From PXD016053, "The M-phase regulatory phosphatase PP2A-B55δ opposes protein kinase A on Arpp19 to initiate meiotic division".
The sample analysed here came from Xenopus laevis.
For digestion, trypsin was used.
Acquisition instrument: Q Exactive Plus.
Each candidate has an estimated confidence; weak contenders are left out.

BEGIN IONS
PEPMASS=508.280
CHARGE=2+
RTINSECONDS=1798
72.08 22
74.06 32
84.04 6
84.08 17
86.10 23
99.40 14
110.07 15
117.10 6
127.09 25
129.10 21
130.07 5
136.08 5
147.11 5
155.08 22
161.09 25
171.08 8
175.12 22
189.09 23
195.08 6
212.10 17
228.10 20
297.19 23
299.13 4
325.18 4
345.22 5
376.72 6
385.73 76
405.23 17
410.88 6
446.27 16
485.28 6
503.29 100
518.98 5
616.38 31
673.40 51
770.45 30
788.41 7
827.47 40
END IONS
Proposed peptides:
1. TSGPGLGTAVR	high
Intensity explained: 82%
Bond coverage: 8 of 10
Measured neutral mass: 1014.545 Da
Residues the ladder does not order: T1-S2, A9-V10
Annotation: {"175.12": "y1", "345.22": "y3", "446.27": "y4", "503.29": "y5", "616.38": "y6", "673.40": "y7", "770.45": "y8", "385.73": "y8²⁺", "827.47": "y9", "189.09": "b2", "485.28": "y5-H2O", "376.72": "y8-H2O²⁺", "405.23": "y9-H2O²⁺", "171.08": "b2-H2O", "228.10": "b3-H2O", "74.06": "a1", "161.09": "a2", "127.09": "internal GP-CO", "155.08": "internal GP", "212.10": "internal GPG", "299.13": "internal SGPG", "325.18": "internal GPGL", "72.08": "imm(V)", "86.10": "imm(L/I)"}